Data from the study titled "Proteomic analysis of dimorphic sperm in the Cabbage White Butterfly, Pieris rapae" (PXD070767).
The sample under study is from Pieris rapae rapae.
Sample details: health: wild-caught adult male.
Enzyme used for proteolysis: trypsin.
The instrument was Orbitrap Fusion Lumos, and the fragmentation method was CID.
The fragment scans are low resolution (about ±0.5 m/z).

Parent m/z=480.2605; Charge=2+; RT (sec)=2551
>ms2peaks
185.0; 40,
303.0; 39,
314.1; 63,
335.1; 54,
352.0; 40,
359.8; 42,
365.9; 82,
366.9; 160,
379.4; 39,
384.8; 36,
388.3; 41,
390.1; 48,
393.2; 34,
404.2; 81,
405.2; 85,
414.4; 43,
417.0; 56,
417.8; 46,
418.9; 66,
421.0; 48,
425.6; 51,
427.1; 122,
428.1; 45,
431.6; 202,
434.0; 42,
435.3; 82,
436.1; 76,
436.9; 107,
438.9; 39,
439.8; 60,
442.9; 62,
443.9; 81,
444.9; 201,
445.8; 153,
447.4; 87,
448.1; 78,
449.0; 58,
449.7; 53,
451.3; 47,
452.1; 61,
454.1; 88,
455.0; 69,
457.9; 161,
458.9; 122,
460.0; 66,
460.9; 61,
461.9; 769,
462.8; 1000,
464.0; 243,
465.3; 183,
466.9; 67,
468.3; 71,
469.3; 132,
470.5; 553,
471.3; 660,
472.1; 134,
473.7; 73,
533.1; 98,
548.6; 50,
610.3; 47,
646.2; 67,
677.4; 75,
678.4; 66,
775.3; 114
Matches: {"LAELETAGR": "90%"}
Calculated mass: 958.5084 Da
Matched intensity: 17%
Neutral mass: 958.506 Da
Residues whose order the peaks leave open: L1-A2, A7-R9
Labelled peaks: 303.0 is y3; 404.2 is y4; 533.1 is y5; 646.2 is y6; 775.3 is y7; 185.0 is b2; 314.1 is b3; 427.1 is b4; 471.3 is prec-18^2; 428.1 is b4 13C